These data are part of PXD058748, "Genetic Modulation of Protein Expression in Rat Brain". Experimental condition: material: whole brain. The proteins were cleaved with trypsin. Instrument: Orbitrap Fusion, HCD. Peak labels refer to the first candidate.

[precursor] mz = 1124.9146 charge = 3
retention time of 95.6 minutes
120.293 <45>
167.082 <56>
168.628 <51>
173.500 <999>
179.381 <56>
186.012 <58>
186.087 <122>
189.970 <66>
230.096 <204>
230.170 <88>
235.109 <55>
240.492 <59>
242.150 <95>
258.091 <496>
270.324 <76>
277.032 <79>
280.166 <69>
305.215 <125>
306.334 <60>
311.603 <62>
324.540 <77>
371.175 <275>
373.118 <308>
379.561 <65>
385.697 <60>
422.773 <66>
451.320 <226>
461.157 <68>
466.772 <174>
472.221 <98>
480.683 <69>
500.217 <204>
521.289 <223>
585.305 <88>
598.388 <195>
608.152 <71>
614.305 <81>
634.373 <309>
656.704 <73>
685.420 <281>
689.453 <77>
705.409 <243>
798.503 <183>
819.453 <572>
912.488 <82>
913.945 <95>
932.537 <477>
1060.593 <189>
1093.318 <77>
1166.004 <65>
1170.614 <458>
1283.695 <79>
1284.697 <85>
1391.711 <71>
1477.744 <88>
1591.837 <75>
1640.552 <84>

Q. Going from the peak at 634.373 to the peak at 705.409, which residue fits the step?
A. The separation is 71.036, consistent with alanine (A) at residue mass 71.037.

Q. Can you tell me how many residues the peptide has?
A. The peptide has 25 residues.

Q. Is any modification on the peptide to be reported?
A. Yes (a TMTpro tag on the N-terminus, carbamidomethylation on C15, carbamidomethylation on C20 and a TMTpro tag on K25).

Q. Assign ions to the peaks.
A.
| m/z | ion |
|---|---|
| 451.32 | y1 |
| 598.39 | y2 |
| 685.42 | y3 |
| 798.50 | y4 |
| 1170.61 | y7 |
| 1283.70 | y8 |
| 521.29 | b2 |
| 634.37 | b3 |
| 705.41 | b4 |
| 819.45 | b5 |
| 932.54 | b6 |
| 1060.59 | b7 |
| 1477.74 | b12 |
| 371.18 | LPC(+57.02) internal |
| 373.12 | PC(+57.02)D internal |
| 500.22 | PC(+57.02)LE internal |
| 305.22 | intact tag |
| 1284.70 | y8 13C |

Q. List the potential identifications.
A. (+304.21)-SEIANIQSGADSLPC(+57.02)LELPC(+57.02)DLSFK(+304.21) (99%)

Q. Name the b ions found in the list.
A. b2, b3, b4, b5, b6, b7 and b12.

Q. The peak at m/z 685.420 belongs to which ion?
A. m/z: 685.420 | Ion: y3 | Description: the last 3 residues (SFK), charge 1+

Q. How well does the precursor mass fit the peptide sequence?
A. The m/z calculates to 1124.9152, so the error is -0.5 ppm.